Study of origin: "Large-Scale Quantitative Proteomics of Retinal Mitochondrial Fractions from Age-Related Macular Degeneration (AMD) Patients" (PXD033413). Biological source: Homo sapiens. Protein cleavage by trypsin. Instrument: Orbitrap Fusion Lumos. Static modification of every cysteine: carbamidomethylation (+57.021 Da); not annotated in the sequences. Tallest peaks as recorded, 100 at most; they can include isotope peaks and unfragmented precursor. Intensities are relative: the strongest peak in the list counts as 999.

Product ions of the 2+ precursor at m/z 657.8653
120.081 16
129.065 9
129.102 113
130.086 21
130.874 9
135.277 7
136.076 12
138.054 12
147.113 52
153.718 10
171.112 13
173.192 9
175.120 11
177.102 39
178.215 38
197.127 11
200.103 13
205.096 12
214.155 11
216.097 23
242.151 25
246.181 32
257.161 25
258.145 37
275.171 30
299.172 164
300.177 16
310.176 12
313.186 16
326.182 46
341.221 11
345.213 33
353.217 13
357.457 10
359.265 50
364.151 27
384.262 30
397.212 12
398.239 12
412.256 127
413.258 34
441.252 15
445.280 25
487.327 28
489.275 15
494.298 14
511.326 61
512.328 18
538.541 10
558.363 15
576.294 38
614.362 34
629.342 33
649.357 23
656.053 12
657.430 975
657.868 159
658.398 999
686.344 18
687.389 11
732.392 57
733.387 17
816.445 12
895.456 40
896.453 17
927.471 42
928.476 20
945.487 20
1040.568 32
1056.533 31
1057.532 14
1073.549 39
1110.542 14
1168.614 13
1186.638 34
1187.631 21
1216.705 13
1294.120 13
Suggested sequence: KLQEELEGIQK
Chance of being right: 0.99
PTMs: none
Formula: C57H99N15O20
Monoisotopic mass: 1313.7191 Da
Intensity explained: 24%
Cleavages seen: 9 of 10
From protein: Scavenger receptor class A member 3 (SCARA3, Q6AZY7)
Species: Homo sapiens
Precursor neutral mass: 1313.716 Da
Stretches of unproven order: L6-E7
Peak annotations:
129.102 → y1-H2O
130.086 → y1-NH3
147.113 → y1
257.161 → y2-H2O
258.145 → y2-NH3
275.171 → y2
299.172 → internal GIQ
300.177 → internal GIQ M+1
353.217 → b3-NH3
445.280 → y4
576.294 → b10-NH3++
649.357 → precursor-NH3++
657.868 → precursor++
687.389 → y6
816.445 → y7
927.471 → b8
928.476 → b8 M+1
945.487 → y8
1040.568 → b9
1056.533 → y9-NH3
1057.532 → y9-NH3 M+1
1073.549 → y9
1168.614 → b10
1186.638 → y10